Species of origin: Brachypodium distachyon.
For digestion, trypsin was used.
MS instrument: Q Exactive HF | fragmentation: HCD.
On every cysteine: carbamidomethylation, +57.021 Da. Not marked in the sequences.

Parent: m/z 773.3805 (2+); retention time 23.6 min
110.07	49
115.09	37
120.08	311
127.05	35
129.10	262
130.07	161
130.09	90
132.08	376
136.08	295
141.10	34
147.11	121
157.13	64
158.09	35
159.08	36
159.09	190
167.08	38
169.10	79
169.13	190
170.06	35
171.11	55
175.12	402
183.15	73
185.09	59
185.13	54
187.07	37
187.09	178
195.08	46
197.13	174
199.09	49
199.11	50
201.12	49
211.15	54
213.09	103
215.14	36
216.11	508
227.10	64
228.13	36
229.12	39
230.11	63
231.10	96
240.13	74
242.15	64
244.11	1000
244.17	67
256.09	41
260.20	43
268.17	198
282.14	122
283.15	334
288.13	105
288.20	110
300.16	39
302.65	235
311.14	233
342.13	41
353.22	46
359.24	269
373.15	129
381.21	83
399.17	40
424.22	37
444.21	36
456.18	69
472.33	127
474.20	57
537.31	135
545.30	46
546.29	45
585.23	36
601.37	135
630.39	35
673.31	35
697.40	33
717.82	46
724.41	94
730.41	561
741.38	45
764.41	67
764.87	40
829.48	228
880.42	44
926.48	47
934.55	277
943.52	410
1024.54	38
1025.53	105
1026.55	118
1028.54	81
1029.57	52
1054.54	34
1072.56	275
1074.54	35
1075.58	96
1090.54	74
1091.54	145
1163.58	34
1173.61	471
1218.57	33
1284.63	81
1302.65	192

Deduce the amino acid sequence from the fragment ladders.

Precursor m/z 773.3805 at 2+ works out to 1544.746 Da neutral mass.

Beginning at water plus a proton (19.018), read the y ions from the C-terminus:
y1 175.12: +156.10 = R
y2 288.20: +113.08 = L/I
y3 359.24: +71.04 = A
y4 472.33: +113.09 = L/I
y5 601.37: +129.04 = E
y6 730.41: +129.04 = E
y7 829.48: +99.07 = V
y8 943.52: +114.04 = N
y9 1072.56: +129.04 = E
y10 1173.61: +101.05 = T
y11 1302.65: +129.04 = E
What is left from the last y ion to MH+: 243.10 = a gap that could be D + K, or D + Q, or E + N, or G + W

From a start of one proton (1.007), the b ions read from the N-terminal end:
b2 244.11: +243.10 = a gap that could be D + K, or D + Q, or E + N, or G + W
b3 373.15: +129.04 = E
b4 474.20: +101.05 = T

Sequence with mass gaps: {243.10}ETENVEELALR. L stands for leucine or isoleucine, which have the same mass.

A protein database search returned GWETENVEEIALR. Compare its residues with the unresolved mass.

243.10 Da is GW, whose residues add up to 243.101.
Calculated mass 1544.747 Da; observed 1544.746 Da.

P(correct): 99%
Labelled peaks: 157.13 = int(IA-CO), 158.09 = y1-NH3, 159.09 = imm(W), 175.12 = y1, 185.13 = int(IA), 201.12 = int(VE-CO), 213.09 = int(ET-H2O), 216.11 = a2, 229.12 = int(VE), 231.10 = int(ET), 244.11 = b2, 288.20 = y2, 359.24 = y3, 373.15 = b3, 472.33 = y4, 474.20 = b4, 585.23 = b5-H2O, 601.37 = y5, 730.41 = y6, 764.87 = prec-NH3++, 829.48 = y7, 943.52 = y8, 1072.56 = y9, 1173.61 = y10, 1284.63 = y11-H2O, 1302.65 = y11